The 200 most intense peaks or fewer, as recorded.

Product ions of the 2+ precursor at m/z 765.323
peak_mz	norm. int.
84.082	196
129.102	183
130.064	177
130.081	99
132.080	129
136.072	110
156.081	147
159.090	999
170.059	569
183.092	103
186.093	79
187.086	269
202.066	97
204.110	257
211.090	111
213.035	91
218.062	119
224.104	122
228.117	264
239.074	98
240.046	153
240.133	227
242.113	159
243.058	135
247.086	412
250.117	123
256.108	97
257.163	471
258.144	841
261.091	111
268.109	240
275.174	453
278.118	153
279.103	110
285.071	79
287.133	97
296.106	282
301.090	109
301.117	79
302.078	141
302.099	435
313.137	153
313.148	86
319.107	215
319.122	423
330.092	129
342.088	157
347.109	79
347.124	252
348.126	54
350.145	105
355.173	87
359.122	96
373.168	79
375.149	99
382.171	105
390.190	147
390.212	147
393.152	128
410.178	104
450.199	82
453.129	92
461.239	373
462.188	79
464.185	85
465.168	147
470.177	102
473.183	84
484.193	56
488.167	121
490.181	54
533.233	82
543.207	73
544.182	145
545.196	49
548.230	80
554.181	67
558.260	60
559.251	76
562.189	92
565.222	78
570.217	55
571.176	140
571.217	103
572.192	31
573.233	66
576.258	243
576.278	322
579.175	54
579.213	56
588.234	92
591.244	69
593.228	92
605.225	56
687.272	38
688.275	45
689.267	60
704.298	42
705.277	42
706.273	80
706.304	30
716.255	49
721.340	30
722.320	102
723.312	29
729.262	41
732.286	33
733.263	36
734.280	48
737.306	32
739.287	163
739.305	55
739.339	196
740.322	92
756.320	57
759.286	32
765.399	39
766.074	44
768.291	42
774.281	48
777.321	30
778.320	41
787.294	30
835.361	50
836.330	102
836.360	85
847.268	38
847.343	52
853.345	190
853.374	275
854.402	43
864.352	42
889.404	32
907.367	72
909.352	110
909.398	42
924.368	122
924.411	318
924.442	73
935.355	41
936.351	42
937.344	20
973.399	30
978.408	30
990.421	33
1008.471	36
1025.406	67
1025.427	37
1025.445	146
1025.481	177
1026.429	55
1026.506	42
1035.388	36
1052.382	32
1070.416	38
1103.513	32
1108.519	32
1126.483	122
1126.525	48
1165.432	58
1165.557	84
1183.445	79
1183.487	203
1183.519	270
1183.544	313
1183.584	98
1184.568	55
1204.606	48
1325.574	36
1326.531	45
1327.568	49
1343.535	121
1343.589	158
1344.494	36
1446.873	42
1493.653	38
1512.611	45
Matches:
1) WC[Carbamidomethyl]GTTANYDADQK, 99%
Modified residues: carbamidomethylation on C2; Theoretical neutral mass: 1528.6253 Da; Cleavages seen: 11 of 12; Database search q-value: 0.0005; Precursor neutral mass: 1528.631 Da
Fragment assignments:
84.082	K-NH3 immonium
129.102	y1-H2O
130.081	y1-NH3
159.090	W immonium
257.163	y2-H2O
258.144	y2-NH3
275.174	y2
287.133	int(TAN)
302.099	int(DAD)
319.107	int(C[Carbamidomethyl]GT)
319.122	a2
347.124	b2
348.126	b2 iso1
373.168	y3-NH3
390.190	y3
450.199	int(TANY)
461.239	y4
464.185	int(ANYD)
465.168	int(YDAD)
558.260	y5-H2O
559.251	y5-NH3
576.258	y5
588.234	b5-H2O
721.340	y6-H2O
722.320	y6-NH3
723.312	y6-NH3 iso1
739.339	y6
756.320	precursor-H2O++
774.281	b7-NH3
835.361	y7-H2O
836.330	y7-NH3
853.374	y7
907.367	y8-NH3
924.411	y8
936.351	b8-H2O
937.344	b8-H2O iso1
1025.445	y9
1052.382	b9-NH3
1108.519	y10-H2O
1126.483	y10
1165.557	y11-H2O
1183.519	y11
1325.574	y12-H2O
1326.531	y12-NH3
1343.535	y12

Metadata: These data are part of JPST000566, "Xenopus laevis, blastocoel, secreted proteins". Taxon: Xenopus laevis. The protease here was trypsin.